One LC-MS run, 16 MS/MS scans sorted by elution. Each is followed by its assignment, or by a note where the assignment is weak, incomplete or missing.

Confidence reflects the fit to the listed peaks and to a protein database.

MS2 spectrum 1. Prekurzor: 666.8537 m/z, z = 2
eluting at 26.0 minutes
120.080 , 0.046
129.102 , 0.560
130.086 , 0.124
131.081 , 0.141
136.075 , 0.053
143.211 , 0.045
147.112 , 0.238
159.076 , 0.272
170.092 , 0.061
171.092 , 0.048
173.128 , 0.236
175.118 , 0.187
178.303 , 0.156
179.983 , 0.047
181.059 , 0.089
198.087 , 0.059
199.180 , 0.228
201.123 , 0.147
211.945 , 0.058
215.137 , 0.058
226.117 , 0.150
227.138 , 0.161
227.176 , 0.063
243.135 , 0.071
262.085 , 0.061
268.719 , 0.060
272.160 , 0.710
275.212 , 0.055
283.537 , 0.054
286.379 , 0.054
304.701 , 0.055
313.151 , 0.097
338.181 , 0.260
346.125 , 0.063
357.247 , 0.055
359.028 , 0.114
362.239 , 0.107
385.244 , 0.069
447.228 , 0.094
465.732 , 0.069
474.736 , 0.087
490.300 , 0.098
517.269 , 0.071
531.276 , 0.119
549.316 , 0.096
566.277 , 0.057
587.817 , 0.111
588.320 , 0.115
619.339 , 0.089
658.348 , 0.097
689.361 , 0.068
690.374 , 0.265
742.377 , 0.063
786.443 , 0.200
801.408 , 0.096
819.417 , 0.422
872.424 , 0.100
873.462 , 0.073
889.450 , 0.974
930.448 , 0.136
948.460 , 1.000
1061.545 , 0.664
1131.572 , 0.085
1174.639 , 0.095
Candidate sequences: unassigned

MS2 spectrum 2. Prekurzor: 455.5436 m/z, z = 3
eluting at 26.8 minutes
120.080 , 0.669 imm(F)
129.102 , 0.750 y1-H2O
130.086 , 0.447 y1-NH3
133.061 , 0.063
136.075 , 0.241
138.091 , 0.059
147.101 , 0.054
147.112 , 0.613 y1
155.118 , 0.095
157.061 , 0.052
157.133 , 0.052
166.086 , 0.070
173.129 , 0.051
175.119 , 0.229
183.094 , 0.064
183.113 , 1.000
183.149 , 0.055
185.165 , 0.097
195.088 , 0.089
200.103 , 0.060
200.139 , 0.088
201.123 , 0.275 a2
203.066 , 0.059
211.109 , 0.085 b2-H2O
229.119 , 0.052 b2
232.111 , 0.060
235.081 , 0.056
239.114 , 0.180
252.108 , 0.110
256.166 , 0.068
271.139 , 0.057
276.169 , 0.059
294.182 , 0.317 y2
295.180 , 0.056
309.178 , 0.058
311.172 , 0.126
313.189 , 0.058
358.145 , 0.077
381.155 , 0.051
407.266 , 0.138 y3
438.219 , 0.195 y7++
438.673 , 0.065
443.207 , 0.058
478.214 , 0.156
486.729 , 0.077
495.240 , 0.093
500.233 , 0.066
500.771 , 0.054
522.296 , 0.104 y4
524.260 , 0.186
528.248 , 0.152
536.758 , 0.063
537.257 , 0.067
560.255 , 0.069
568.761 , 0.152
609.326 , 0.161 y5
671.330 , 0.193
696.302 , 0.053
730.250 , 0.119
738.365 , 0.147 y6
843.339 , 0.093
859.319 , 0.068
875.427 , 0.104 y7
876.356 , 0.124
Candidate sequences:
1. EVMEHESDLFK via the M+1 peak (99%)

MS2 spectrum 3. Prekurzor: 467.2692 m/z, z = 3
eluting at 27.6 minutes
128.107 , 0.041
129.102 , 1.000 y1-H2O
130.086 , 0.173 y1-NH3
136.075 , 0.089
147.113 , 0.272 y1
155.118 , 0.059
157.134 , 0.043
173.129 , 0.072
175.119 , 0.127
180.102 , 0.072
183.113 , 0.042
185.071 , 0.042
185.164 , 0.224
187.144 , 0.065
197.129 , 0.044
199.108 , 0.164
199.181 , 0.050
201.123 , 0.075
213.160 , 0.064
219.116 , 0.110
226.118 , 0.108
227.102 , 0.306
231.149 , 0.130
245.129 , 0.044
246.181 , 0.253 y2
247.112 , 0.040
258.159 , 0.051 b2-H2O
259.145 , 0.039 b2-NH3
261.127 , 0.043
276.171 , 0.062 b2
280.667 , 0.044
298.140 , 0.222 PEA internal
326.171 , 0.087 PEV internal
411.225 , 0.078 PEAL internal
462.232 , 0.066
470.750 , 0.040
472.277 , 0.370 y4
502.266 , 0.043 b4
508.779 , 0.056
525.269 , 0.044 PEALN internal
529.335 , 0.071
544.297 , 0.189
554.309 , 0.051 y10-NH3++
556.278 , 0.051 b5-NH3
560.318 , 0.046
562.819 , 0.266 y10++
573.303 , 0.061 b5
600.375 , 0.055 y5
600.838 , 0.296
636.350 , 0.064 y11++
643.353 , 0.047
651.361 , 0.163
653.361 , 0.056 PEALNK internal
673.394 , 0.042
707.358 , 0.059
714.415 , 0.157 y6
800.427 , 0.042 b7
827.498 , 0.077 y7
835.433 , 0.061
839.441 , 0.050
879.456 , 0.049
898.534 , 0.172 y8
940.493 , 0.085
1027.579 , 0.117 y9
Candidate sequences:
1. KFPEALNKPEVK (99%)

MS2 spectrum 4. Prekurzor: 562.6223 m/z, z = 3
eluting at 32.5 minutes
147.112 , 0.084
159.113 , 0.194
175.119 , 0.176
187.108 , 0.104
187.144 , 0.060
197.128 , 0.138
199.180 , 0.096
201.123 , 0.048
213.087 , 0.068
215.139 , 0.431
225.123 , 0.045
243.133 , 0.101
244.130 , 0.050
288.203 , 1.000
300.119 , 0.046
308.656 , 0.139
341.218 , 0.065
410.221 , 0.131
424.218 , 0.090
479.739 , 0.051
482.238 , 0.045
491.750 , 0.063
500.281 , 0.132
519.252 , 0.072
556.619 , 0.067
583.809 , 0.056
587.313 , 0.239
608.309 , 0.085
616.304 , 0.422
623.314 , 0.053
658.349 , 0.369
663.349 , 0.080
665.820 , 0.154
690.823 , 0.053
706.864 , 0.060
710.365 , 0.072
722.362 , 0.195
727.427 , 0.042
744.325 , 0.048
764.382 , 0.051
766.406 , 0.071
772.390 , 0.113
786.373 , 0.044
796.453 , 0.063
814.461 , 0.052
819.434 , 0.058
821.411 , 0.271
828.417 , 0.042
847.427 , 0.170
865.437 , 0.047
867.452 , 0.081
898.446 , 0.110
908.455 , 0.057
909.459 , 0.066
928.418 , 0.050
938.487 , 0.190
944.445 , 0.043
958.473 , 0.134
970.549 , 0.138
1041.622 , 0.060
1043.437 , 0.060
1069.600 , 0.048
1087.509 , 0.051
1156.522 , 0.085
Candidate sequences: not identified

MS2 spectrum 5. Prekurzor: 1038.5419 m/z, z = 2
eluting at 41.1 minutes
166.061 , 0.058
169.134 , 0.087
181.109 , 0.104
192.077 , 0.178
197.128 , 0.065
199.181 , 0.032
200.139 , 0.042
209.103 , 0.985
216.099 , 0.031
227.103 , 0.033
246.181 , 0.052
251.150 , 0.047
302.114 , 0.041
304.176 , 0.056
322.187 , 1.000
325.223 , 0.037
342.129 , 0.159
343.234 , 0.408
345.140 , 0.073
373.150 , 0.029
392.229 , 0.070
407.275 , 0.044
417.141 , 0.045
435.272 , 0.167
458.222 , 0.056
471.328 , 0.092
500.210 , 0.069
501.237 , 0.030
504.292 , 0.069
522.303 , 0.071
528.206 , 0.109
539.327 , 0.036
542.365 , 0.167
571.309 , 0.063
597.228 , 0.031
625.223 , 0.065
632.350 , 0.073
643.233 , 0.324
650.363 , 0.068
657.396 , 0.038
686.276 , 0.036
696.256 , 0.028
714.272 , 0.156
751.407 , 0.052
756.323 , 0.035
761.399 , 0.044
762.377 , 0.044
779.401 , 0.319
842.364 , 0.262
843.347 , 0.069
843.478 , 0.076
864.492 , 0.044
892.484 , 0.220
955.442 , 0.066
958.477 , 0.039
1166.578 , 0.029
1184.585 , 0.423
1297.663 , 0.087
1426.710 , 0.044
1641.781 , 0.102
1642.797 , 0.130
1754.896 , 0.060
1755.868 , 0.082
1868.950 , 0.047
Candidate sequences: no peptide assigned

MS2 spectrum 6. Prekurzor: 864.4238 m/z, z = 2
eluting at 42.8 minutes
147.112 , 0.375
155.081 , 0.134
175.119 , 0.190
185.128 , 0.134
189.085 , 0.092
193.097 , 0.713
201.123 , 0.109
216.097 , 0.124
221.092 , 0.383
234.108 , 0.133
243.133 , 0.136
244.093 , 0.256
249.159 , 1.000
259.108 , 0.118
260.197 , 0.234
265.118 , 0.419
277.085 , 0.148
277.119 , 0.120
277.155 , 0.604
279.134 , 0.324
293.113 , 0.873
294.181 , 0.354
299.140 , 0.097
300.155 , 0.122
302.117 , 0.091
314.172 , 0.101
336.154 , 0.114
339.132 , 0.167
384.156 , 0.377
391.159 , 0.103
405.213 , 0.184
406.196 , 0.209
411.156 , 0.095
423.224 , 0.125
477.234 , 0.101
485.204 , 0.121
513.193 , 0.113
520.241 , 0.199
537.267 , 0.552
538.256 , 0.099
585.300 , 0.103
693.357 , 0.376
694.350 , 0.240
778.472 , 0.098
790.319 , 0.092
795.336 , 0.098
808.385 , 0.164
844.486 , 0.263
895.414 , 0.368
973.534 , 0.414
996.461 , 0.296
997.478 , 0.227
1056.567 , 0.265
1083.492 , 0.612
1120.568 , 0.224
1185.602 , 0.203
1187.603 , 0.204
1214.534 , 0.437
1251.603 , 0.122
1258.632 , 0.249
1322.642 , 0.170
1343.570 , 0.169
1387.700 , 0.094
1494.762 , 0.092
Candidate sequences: none found

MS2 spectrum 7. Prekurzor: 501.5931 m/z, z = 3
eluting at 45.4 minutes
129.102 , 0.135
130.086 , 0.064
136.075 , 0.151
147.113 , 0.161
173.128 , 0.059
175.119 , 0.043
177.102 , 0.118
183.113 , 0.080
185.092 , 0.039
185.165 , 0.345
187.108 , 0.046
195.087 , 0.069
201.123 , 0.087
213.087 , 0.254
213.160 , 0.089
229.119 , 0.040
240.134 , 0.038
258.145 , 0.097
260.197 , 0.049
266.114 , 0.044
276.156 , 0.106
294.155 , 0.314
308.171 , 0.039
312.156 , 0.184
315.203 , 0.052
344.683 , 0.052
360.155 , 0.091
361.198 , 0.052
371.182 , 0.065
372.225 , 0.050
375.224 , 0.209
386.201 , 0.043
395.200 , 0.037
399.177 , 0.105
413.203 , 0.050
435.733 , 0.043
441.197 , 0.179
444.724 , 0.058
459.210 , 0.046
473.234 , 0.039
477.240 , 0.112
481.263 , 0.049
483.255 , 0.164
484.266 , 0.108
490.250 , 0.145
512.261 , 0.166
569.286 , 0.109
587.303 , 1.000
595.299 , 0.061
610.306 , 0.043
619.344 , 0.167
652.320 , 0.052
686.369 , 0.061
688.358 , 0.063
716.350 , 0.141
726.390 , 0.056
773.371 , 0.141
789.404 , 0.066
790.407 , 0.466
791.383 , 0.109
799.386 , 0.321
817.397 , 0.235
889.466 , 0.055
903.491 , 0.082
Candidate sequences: unidentified

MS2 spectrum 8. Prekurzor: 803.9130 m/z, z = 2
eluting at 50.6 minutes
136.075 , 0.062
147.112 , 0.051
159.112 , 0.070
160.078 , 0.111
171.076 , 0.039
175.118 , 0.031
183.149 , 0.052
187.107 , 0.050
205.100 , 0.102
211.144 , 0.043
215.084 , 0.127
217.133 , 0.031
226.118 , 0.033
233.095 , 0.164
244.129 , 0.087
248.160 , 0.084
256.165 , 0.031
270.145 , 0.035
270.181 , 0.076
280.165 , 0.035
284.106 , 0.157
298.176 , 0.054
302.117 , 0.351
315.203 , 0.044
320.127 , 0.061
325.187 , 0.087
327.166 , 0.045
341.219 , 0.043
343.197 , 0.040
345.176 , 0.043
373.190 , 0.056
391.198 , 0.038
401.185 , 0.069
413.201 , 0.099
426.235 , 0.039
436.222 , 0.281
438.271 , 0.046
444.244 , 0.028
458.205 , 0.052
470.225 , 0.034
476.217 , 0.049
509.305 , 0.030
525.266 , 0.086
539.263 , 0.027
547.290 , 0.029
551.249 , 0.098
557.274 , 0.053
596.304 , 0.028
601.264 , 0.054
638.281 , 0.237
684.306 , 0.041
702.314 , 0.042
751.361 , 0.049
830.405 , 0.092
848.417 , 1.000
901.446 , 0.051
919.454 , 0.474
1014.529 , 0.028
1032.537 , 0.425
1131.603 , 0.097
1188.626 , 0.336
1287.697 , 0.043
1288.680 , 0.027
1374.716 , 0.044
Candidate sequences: not identified

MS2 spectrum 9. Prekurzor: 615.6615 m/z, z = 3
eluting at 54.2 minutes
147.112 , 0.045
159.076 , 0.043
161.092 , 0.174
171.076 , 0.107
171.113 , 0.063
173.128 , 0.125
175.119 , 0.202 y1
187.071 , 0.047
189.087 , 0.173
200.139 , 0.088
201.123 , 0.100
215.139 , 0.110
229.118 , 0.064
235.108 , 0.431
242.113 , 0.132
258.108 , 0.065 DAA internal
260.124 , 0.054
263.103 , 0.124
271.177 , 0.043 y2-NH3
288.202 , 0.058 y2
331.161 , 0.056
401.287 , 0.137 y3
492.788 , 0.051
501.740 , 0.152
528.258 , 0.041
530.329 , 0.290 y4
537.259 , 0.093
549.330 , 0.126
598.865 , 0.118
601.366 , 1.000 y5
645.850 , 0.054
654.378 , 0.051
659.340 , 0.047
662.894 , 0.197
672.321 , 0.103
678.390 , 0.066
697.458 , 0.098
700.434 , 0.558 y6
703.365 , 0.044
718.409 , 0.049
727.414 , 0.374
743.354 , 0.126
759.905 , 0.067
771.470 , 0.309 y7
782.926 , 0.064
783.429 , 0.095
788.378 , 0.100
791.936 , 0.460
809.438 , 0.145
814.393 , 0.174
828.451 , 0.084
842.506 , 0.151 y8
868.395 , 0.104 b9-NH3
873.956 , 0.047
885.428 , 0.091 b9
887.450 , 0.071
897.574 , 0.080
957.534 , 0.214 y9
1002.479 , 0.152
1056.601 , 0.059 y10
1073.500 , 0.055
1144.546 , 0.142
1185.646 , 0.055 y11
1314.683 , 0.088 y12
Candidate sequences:
1. SSGAPKEEVDAAVAELLR via the M+3 peak (99%)

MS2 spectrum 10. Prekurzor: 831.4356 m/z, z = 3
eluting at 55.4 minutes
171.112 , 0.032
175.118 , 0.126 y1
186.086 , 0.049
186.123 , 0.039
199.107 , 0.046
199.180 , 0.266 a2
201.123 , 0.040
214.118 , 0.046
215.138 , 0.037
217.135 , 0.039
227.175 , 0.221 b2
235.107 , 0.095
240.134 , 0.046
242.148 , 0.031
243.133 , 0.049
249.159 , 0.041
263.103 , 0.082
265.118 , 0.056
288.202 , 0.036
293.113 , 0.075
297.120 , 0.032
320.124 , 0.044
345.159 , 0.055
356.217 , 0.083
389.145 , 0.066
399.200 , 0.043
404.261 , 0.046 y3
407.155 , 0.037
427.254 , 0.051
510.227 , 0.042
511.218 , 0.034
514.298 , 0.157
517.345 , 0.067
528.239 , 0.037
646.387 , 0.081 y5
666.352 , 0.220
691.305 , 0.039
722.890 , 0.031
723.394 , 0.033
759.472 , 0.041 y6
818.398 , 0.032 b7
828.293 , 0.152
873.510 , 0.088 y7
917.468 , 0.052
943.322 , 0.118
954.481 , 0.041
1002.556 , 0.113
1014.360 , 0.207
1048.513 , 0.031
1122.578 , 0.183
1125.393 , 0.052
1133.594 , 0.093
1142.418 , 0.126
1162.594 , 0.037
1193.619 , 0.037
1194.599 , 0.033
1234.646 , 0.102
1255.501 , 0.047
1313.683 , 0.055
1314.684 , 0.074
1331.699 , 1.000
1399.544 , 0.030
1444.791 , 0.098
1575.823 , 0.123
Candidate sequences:
1. ILYEGQNIMIPTMDNLE[Methyl]VTKR (15%)
2. ILYEGQNIMIPTMDNLEVTK[Methyl]R (10%)

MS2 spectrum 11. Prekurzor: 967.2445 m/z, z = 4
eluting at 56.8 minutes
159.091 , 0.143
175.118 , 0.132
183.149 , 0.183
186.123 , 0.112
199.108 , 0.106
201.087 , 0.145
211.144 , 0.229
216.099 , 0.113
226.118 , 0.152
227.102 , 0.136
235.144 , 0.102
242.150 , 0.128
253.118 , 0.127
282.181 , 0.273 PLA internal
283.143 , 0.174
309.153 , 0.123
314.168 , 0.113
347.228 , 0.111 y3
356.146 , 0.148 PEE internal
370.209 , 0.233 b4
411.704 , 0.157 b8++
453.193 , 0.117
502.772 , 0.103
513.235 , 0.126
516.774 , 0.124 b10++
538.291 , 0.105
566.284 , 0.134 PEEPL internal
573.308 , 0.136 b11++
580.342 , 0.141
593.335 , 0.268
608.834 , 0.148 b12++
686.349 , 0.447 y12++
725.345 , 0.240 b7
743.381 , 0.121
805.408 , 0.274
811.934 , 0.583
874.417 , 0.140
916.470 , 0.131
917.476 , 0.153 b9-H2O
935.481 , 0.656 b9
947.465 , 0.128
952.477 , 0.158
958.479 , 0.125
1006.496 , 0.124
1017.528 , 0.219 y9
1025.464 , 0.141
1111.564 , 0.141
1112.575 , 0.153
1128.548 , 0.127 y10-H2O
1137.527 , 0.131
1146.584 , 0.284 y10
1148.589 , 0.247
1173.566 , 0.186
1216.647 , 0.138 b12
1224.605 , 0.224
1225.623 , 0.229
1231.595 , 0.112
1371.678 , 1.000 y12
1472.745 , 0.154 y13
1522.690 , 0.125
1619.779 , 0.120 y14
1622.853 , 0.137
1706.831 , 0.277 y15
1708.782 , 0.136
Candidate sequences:
1. PSGKPEEPLPLALNSDNTLSVSFTPQETGEHFVTVK (90%)

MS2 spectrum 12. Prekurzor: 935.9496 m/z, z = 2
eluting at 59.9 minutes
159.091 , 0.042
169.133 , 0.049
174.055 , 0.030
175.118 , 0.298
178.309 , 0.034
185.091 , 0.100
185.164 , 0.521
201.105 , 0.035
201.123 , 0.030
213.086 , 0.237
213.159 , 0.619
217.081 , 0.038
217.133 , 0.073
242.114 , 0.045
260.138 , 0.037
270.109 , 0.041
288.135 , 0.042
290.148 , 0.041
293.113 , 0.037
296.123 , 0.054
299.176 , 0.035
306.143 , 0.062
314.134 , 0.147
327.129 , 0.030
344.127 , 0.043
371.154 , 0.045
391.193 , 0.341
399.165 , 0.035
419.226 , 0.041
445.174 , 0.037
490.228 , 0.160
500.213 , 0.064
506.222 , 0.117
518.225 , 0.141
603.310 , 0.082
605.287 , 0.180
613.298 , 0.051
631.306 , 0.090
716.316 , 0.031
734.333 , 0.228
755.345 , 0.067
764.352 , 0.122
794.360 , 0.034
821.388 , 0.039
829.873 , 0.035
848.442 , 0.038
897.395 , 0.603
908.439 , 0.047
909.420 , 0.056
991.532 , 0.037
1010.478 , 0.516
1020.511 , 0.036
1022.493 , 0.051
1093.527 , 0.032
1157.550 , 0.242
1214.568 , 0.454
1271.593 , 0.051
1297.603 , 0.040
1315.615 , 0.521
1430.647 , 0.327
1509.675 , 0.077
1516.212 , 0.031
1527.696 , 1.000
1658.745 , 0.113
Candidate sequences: no confident match

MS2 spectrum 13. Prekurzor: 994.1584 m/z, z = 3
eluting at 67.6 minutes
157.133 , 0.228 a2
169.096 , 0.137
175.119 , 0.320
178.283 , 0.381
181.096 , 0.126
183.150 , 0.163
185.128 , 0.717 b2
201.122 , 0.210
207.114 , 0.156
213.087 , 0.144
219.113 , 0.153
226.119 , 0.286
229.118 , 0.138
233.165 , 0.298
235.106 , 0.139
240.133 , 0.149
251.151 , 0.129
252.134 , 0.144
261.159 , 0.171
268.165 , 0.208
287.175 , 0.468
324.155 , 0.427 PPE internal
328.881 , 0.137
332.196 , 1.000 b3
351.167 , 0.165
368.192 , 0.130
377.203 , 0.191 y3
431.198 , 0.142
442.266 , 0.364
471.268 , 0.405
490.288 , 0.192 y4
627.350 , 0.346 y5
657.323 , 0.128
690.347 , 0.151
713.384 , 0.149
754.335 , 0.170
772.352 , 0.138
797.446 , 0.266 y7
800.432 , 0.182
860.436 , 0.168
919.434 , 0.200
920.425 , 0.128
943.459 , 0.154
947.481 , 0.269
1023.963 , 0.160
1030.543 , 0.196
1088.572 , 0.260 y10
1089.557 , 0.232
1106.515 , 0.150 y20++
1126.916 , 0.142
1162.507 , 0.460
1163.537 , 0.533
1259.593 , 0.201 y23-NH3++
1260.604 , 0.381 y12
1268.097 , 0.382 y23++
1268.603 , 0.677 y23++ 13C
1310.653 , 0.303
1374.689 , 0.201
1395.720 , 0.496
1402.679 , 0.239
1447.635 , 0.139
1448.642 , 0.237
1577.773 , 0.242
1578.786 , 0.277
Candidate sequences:
1. LAFLPPEPTYSFQDLGDGSFGLHLTEK via the M+1 peak (65%)
2. LAFLPPEPTYSFQ[Deamidated]DLGDGSFGLHLTEK (25%)

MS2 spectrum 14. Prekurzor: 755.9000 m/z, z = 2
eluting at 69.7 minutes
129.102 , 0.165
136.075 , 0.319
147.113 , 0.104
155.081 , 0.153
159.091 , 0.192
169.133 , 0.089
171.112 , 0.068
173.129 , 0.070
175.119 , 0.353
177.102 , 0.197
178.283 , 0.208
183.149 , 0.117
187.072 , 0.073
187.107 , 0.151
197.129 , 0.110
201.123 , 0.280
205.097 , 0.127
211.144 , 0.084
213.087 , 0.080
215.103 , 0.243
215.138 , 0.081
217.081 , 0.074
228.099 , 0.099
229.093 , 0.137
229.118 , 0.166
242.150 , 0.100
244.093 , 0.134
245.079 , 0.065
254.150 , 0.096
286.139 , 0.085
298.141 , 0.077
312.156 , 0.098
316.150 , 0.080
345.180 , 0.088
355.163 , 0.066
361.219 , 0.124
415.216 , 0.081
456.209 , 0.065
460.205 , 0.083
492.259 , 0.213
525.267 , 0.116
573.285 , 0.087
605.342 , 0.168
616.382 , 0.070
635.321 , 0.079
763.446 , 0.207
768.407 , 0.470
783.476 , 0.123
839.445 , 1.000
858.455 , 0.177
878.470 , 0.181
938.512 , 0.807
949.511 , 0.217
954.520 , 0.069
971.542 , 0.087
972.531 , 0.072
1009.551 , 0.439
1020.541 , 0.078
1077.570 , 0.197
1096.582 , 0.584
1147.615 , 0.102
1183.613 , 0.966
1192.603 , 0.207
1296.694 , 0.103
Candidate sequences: unassigned

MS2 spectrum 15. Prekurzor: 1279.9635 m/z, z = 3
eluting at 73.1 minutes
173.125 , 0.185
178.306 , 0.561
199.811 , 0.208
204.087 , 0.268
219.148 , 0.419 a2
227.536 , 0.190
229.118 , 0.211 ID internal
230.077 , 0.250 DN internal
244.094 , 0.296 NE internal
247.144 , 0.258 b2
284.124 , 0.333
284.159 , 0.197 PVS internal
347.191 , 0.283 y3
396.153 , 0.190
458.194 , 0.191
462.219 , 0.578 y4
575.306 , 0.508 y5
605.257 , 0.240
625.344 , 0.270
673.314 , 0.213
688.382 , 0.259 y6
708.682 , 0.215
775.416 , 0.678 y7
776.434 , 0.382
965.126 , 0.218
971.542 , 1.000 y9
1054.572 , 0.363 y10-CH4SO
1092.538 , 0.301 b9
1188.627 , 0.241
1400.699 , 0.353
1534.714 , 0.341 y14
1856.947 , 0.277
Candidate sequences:
1. FVIDLDNFQIWLNNTQNEVASEEM[Oxidation]PVSLIDAEK (90%)

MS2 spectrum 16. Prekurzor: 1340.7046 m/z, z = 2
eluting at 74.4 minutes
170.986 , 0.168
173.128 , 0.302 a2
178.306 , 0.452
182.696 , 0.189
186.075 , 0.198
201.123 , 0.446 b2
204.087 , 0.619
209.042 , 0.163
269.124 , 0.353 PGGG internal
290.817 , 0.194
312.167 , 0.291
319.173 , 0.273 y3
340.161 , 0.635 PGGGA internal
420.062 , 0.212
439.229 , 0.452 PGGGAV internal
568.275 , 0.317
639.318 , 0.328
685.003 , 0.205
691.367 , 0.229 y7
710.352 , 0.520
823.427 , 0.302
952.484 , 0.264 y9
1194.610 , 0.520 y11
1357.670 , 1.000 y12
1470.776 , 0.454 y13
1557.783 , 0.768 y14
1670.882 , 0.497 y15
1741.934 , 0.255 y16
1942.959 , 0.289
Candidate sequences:
1. TVVPGGGAVEAALSIYLENFATSLGSR via the M+1 peak (90%)

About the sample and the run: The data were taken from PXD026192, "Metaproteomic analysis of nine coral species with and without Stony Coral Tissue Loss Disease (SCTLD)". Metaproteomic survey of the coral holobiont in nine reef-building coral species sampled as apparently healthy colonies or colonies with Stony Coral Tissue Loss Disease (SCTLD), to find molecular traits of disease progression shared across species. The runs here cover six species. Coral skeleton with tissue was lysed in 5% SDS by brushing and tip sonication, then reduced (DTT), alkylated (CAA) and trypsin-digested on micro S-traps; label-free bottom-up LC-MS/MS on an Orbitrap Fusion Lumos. Sample conditions: organism: Dichocoenia stokesii; material: coral nubbin (tissue with skeleton). The digest was prepared with trypsin. Data acquired on Orbitrap Fusion Lumos.